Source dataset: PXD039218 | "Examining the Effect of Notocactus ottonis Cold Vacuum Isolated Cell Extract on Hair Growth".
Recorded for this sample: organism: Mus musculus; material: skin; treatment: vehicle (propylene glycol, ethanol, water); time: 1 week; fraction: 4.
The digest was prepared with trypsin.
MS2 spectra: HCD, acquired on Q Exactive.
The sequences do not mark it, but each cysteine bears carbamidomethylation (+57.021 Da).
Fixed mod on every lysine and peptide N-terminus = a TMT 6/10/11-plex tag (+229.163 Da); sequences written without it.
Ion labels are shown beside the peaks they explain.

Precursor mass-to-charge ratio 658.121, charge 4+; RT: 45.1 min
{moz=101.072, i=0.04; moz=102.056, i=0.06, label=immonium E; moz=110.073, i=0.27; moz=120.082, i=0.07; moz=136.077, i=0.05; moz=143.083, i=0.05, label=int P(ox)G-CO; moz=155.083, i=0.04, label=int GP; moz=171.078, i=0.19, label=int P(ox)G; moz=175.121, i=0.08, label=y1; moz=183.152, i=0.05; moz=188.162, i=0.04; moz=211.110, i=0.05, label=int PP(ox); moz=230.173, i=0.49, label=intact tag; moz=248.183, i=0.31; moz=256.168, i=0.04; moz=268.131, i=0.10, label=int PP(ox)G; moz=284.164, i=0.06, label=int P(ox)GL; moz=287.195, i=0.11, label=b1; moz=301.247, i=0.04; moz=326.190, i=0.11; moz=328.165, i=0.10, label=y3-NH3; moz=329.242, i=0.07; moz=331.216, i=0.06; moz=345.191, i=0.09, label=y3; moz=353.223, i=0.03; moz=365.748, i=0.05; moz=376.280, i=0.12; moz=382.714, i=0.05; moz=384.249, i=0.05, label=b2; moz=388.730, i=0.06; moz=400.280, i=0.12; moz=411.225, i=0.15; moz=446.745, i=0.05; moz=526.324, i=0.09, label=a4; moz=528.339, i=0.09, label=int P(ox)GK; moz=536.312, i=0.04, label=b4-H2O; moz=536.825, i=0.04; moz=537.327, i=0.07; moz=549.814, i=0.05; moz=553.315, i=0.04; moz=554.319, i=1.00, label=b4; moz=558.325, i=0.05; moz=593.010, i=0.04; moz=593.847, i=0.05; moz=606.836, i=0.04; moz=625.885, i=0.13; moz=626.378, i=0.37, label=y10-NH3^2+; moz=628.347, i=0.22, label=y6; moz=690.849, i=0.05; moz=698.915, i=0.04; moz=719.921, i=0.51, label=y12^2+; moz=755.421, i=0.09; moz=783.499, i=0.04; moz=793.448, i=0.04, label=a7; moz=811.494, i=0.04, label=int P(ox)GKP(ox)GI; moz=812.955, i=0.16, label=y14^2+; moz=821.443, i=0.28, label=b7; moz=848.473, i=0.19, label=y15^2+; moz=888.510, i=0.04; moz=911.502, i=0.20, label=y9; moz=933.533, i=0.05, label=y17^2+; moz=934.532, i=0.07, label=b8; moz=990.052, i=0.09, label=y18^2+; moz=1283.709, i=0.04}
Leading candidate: GPP(ox)GPP(ox)GLAGEP(ox)GKP(ox)GIP(ox)GLP(ox)GR (moderate)